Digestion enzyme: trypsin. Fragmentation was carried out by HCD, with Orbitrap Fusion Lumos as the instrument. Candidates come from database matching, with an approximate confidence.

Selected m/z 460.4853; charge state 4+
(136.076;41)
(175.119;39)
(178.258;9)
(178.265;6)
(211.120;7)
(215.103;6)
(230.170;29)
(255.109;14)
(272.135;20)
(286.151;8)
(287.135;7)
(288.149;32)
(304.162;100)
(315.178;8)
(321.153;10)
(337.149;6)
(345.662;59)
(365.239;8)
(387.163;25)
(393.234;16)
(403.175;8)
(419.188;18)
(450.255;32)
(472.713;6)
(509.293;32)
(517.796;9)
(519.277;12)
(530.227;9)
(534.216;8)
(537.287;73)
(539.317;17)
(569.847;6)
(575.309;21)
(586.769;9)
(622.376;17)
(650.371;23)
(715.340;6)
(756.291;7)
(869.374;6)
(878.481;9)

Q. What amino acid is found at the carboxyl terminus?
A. Residue: arginine (R).

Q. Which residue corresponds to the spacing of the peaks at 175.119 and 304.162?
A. The separation is 129.043, consistent with glutamate (E) at residue mass 129.043.

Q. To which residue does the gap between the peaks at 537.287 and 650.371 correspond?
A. Gap 113.084: leucine or isoleucine (L/I), residue mass 113.084.

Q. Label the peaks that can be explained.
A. 175.119: y1 +R; 304.162: y2 +E; 419.188: y3 +D; 288.149: y4²⁺ +R; 345.662: y5²⁺ +D; 403.175: y6²⁺ +D; 321.153: y7³⁺ +R; 393.234: b1 +(tmt)-Y; 450.255: b2 +G; 537.287: b3 +S; 650.371: b4 +I; 878.481: b6 +ID; 517.796: b7²⁺ +R; 575.309: b8²⁺ +D; 286.151: y2-H2O; 287.135: y2-NH3; 337.149: y5-NH3²⁺; 472.713: y7-NH3²⁺; 530.227: y8-NH3²⁺; 586.769: y9-NH3²⁺; 715.340: y12-NH3²⁺; 519.277: b3-H2O; 365.239: a1; 509.293: a3; 622.376: a4; 272.135: DR internal; 387.163: DRD internal; 136.076: imm(Y); 230.170: whole tag

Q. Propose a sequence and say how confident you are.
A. (tmt)-YGSIIDRDDRDER (confidence 0.99)